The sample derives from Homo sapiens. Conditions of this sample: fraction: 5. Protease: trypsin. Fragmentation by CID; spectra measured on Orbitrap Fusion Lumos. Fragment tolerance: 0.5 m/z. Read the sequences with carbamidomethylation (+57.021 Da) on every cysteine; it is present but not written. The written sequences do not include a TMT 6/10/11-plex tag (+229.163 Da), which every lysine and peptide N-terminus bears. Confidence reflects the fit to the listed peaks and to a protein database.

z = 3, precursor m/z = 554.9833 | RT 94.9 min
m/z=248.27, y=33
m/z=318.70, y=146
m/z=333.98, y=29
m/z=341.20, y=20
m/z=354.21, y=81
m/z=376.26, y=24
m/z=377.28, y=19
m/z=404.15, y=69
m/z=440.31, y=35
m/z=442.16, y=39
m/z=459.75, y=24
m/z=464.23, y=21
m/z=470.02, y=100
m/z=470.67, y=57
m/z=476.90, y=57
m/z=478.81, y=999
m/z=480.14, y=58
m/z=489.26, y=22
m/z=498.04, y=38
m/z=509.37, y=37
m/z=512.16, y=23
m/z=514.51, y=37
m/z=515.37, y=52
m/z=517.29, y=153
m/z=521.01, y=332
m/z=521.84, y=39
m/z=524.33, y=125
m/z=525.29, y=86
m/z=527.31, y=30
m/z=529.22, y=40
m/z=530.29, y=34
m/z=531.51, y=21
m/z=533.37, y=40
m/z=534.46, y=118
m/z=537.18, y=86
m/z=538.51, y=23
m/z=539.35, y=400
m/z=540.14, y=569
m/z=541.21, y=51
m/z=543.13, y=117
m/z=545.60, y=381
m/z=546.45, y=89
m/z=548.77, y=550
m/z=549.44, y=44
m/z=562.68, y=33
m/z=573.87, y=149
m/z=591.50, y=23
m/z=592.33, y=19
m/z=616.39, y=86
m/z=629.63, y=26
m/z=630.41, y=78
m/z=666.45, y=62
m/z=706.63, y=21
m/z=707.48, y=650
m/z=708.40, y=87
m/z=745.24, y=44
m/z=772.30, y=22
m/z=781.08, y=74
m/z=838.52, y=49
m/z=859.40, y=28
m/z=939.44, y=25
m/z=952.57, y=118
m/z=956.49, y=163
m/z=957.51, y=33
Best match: VPIPAPNEVLNDR
Chance of being right: 0.99
Mods: only the fixed ones
Calculated mass: 1661.9304 Da
Bond coverage: 8 of 12
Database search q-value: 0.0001
Protein: pre-mRNA 3' end processing protein WDR33 (WDR33, Q9C0J8)
Protein positions: 513-525
Species: Homo sapiens
Neutral mass: 1661.928 Da
Residues whose order the peaks leave open: V1-I3, N11-R13
Annotated peaks: 478.81 y8²⁺; 707.48 b5; 539.35 b3; 956.49 y8; 517.29 y4; 573.87 b9²⁺; 318.70 b4²⁺; 524.33 b8²⁺; 708.40 b5 13C; 616.39 y5; 354.21 b5²⁺; 630.41 b10²⁺; 404.15 y3; 957.51 y8 13C; 859.40 y7; 459.75 b7²⁺